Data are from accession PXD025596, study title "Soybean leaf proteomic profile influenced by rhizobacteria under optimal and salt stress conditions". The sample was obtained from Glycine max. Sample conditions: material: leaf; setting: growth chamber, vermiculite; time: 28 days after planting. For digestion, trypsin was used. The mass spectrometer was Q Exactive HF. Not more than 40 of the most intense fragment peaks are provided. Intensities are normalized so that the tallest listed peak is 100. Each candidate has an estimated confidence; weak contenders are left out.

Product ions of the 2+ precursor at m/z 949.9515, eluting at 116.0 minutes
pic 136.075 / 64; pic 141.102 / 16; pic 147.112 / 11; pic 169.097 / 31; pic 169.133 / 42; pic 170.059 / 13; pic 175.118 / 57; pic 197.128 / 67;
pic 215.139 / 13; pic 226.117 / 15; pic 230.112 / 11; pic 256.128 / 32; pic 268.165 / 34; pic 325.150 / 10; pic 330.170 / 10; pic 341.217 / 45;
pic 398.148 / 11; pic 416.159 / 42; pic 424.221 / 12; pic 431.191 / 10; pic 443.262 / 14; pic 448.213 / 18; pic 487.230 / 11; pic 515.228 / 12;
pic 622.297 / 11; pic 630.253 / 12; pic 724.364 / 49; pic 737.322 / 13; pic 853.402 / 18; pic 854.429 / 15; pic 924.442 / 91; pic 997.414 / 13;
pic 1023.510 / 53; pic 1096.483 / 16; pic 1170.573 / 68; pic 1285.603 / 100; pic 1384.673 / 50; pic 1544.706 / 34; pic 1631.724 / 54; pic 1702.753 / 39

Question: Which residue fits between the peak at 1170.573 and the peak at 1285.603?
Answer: The step is 115.030; aspartate (D) has residue mass 115.027 and matches it.

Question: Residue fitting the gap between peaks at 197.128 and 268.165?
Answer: Gap 71.037: alanine (A), residue mass 71.037.

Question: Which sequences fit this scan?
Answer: VPASC(+57.02)VDFVAEYITGDR (confidence 99%)

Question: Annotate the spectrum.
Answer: immonium Y = 136.075, int. PA-CO = 141.102, int. PA = 169.097, a(2) = 169.133, y(1) = 175.118, b(2) = 197.128, int. IT = 215.139, int. PAS = 256.128, b(3) = 268.165, int. PASC(+57.02) = 416.159, y(4)-NH3 = 431.191, y(4) = 448.213, a(5) = 487.230, b(5) = 515.228, int. PASC(+57.02)VD = 630.253, y(6) = 724.364, y(7) = 853.402, y(8) = 924.442, y(9) = 1023.510, y(10) = 1170.573, y(11) = 1285.603, y(12) = 1384.673, y(13) = 1544.706, y(14) = 1631.724, y(15) = 1702.753

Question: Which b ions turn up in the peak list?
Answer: b2, b3 and b5.